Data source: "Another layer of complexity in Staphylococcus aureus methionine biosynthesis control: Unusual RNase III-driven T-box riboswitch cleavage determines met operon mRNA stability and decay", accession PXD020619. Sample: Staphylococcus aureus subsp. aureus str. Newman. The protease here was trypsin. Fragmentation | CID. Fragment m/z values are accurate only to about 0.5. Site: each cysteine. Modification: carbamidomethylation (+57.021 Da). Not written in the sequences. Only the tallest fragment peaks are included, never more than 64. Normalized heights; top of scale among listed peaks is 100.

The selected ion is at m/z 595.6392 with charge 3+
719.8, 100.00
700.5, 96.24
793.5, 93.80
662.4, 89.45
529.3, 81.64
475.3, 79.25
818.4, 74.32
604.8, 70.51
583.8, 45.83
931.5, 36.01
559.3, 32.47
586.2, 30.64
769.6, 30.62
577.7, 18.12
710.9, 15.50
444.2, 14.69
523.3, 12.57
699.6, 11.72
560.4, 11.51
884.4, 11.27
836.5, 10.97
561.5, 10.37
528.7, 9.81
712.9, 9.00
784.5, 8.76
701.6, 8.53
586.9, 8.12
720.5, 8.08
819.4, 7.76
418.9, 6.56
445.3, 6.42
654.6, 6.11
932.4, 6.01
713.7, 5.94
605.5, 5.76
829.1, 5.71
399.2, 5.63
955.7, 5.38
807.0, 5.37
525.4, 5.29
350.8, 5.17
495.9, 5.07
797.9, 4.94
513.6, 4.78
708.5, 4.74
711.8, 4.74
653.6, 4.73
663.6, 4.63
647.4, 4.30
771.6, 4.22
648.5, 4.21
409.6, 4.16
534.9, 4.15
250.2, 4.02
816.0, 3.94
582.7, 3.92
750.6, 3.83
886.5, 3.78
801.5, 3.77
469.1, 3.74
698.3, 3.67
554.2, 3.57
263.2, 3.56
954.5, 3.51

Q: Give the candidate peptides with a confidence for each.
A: QAFDDSGDLK(+8)PYTIAK(+8) (very strong, 99%)

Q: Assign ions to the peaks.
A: 444.2 b4-H2O | 475.3 b9++ or y8++ | 529.3 y14+++ | 559.3 b5-H2O | 560.4 b5-H2O iso1 | 604.8 y11++ | 647.4 b6-NH3 | 662.4 y12++ | 700.5 y6 | 701.6 y6 iso1 | 719.8 y13++ | 784.5 y14-H2O++ | 793.5 y14++ | 816.0 b15++ | 829.1 y15++ | 836.5 b8 or y7

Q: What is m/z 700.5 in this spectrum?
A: Ion: y6. m/z: 700.5. Corresponds to the last 6 residues (PYTIAK), charge 1+.

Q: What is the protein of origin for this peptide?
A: Uncharacterized protein (NWMN_2048, A0A0H3KI18), residues 119 to 134.